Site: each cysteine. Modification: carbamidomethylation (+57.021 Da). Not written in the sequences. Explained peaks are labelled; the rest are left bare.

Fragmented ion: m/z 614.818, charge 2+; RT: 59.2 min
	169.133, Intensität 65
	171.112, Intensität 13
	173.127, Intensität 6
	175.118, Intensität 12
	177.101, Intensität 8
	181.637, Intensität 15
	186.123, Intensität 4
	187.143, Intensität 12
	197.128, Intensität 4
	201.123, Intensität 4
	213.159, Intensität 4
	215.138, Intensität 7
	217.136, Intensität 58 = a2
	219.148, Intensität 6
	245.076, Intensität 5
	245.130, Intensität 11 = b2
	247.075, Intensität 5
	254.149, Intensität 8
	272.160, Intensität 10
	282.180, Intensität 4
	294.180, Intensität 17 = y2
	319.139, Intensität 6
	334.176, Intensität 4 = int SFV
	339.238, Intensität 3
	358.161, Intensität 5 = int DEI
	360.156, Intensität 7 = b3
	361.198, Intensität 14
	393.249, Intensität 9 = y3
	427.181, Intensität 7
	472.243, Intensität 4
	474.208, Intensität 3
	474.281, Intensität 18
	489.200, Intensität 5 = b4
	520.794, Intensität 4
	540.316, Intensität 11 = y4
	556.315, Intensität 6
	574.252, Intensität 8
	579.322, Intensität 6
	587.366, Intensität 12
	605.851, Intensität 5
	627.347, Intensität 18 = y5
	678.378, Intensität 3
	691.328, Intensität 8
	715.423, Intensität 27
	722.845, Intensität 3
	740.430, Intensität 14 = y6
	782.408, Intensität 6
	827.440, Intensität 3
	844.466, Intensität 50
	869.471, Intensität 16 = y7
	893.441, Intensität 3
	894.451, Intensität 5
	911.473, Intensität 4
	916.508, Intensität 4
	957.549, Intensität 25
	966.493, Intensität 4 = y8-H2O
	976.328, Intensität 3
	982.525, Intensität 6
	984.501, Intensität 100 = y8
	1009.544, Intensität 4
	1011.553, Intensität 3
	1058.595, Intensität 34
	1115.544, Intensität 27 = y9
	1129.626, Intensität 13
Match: LMDEISFVFK (near certain)
PTMs: none | Calculated monoisotopic mass: 1227.6209 Da | Intensity explained: 38% | Backbone bonds with an ion: 8 of 9 | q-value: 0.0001
Looks chimeric with: VATLEQILWR (2+, m/z 614.85): b2 (171.112) | y1 (175.118) | b3 (272.160) | y2 (361.198) | y3 (474.281) | y4 (587.366) | y5 (715.423) | y6 (844.466) | y7 (957.549) | y8 (1058.595) | y9 (1129.626)

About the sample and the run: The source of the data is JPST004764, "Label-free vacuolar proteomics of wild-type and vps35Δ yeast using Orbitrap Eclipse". organism=Saccharomyces cerevisiae. The sample: strain: BY4741; material: isolated vacuoles; genotype: vps35 deletion; time: stationary phase. The digesting enzyme was trypsin. Acquisition details: instrument Orbitrap Eclipse, fragmentation HCD.